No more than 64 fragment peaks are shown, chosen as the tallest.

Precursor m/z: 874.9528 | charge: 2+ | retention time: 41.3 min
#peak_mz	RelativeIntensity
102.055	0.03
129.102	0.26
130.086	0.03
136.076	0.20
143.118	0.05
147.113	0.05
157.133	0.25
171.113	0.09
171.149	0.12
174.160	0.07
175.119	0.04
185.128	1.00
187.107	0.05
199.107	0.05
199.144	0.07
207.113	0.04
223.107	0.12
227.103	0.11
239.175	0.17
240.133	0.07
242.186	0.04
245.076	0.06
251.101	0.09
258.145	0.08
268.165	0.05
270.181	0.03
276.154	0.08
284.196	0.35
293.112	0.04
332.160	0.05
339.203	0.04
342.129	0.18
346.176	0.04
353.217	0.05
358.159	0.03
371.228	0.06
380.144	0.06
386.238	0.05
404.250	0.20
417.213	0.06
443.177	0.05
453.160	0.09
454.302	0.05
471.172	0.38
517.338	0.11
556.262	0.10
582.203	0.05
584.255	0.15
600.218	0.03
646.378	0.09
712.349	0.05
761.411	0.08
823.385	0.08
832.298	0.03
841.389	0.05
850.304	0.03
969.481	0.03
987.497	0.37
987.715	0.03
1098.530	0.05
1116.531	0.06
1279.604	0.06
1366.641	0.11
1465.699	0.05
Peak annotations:
  147.113 y1
  276.154 y2
  404.250 y3
  517.338 y4
  646.378 y5
  761.411 y6
  987.497 y8
  1116.531 y9
  1279.604 y10
  1366.641 y11
  1465.699 y12
  185.128 b2
  284.196 b3
  129.102 y1-H2O
  130.086 y1-NH3
  258.145 y2-H2O
  386.238 y3-H2O
  969.481 y8-H2O
  1098.530 y9-H2O
  157.133 a2
  143.118 int AV-CO
  171.113 int AV
  171.149 int VV-CO
  187.107 int VS
  199.107 int EP-CO
  199.144 int VV
  223.107 int SY-CO
  227.103 int EP
  242.186 int IK
  245.076 int ED
  251.101 int SY
  270.181 int AVV
  293.112 int YE
  342.129 int PED
  353.217 int EIK-H2O
  358.159 int DEI
  371.228 int EIK
  380.144 int SYE
  471.172 int EPED
  584.255 int PEDEI
  712.349 int PEDEIK
  102.055 immonium E
  136.076 immonium Y
Match: IAVVSYEPEDEIKEK
Chance of being right: 99%
Alternative assignments: none
PTMs: none | Molecular formula: C78H125N17O28 | Calculated monoisotopic mass: 1747.8880 Da | Mass error: +1.7 ppm | Backbone bonds with an ion: 12 of 14 | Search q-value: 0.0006 | Neutral mass: 1747.891 Da | Stretches of unproven order: I1-A2, P8-E9

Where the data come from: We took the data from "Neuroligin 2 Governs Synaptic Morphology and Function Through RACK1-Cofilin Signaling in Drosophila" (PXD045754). The sample is from Drosophila melanogaster. Recorded for this sample: extract: affinity pull-down. Proteins were proteolysed with trypsin. Fragment spectra were generated by HCD and measured on Q Exactive.